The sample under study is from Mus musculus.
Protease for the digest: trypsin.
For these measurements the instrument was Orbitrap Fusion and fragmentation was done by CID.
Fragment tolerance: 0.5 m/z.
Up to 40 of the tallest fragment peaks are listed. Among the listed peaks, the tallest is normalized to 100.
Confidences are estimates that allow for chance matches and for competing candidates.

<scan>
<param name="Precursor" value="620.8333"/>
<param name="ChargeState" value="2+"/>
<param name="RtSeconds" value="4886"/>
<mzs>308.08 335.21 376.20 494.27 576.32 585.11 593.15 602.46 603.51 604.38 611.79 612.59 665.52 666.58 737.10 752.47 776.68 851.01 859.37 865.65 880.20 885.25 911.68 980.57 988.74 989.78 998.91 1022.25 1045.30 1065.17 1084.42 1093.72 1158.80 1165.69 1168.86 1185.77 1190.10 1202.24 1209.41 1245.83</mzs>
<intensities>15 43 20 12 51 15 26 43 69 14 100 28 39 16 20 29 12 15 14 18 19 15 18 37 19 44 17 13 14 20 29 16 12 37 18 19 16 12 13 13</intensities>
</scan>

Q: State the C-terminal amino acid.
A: Arginine, written R.

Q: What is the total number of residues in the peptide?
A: Length: 11 residues.

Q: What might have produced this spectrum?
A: M(+15.99)IDLSGNPVLR(+10.01)
Assignment confidence: 0.99

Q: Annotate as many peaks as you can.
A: 376.20: b3 | 494.27: y4 | 576.32: b5 | 611.79: prec-18(2+) | 665.52: y6 | 666.58: y6 iso1 | 752.47: y7 | 865.65: y8 | 980.57: y9 | 1093.72: y10

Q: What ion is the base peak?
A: At m/z 611.79: prec-18(2+), corresponding to the whole peptide after loss of water.